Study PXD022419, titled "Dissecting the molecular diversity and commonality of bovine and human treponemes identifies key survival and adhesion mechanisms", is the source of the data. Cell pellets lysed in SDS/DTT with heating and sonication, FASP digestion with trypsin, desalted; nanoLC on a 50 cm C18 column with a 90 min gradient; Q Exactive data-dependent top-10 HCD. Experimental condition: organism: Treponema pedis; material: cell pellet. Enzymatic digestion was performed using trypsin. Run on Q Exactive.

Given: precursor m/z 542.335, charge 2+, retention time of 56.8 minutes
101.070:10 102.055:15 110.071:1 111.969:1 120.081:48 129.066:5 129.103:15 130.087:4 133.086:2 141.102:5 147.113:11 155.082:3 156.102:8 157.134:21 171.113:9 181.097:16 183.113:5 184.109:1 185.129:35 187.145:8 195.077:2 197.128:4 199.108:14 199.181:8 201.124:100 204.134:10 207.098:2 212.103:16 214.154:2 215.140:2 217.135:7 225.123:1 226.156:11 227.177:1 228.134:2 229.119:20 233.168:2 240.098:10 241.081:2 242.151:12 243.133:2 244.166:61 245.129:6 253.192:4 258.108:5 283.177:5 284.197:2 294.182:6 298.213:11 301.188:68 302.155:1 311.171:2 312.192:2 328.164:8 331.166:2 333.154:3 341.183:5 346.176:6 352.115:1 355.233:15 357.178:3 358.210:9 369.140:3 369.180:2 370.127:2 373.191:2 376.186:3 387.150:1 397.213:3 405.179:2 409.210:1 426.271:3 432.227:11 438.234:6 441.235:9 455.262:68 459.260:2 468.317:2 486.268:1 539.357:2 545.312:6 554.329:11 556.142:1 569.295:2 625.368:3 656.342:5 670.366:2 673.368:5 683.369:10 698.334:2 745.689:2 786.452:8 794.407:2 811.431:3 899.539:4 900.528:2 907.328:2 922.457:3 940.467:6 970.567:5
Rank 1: IALLQLMPGK
How sure: firm
Formula: C50H90N12O12S; Calculated monoisotopic mass: 1082.6522 Da; Matched intensity: 29%; Backbone bonds with an ion: 8 of 9; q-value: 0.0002; Source protein: Carbon-nitrogen family hydrolase (TPE_1807, S6A4A8); Position in protein: 6-15; Precursor neutral mass: 1082.655 Da; Order not shown by the fragments: I1-A2
Assigned peaks:
ion	m/z
immonium Q	101.070
y1-H2O	129.103
y1-NH3	130.087
y1	147.113
a2	157.134
b2	185.129
y2	204.134
y3-H2O	283.177
b3	298.213
y3	301.188
internal LLQ	355.233
internal QLM	373.191
internal ALLQ	426.271
y4	432.227
internal LLQL	468.317
b5	539.357
y5	545.312
y6-NH3	656.342
y6	673.368
y7	786.452
y8	899.539
Looks chimeric with: DIFPTIEQEVPNPK, charge 3, m/z 542.95; its peaks: b2 229.119, y2 244.166, y3 358.210, b3 376.186, y4 455.262, y5 554.329, y6 683.369, y7 811.431